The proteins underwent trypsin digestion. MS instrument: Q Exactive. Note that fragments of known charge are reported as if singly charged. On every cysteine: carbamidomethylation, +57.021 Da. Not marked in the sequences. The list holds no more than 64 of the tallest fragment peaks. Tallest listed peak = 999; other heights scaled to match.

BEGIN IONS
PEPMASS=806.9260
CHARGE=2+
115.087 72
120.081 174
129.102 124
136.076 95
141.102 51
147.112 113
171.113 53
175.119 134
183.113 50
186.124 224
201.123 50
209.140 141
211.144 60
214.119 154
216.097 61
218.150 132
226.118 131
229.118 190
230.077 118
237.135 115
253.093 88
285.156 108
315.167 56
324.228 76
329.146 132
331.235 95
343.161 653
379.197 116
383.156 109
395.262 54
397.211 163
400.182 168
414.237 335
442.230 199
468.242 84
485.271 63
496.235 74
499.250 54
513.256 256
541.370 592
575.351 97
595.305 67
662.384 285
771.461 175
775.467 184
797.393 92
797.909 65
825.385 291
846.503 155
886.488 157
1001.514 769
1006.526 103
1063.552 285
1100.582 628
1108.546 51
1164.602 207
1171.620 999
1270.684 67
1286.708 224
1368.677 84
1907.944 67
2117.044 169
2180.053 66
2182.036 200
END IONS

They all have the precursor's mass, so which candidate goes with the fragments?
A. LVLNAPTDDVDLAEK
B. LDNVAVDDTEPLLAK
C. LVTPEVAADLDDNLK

Answer: B
How many b and y ions match? 1 for A, 13 for B and 1 for C.

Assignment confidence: 0.99
What each peak is: [(129.102, "y1-H2O"), (147.112, "y1"), (171.113, "internal VA"), (186.124, "internal NV-CO"), (201.123, "a2"), (211.144, "internal PL"), (214.119, "internal NV"), (218.150, "y2"), (229.118, "b2"), (230.077, "internal DN"), (285.156, "internal NVA"), (315.167, "a3"), (324.228, "internal PLL"), (329.146, "internal DNV"), (331.235, "y3"), (343.161, "b3"), (395.262, "internal PLLA"), (400.182, "internal DNVA"), (414.237, "a4"), (442.230, "b4"), (496.235, "b5-NH3"), (541.370, "y5"), (595.305, "b6-NH3"), (771.461, "y7"), (886.488, "y8"), (1001.514, "y9"), (1100.582, "y10"), (1171.620, "y11"), (1270.684, "y12")]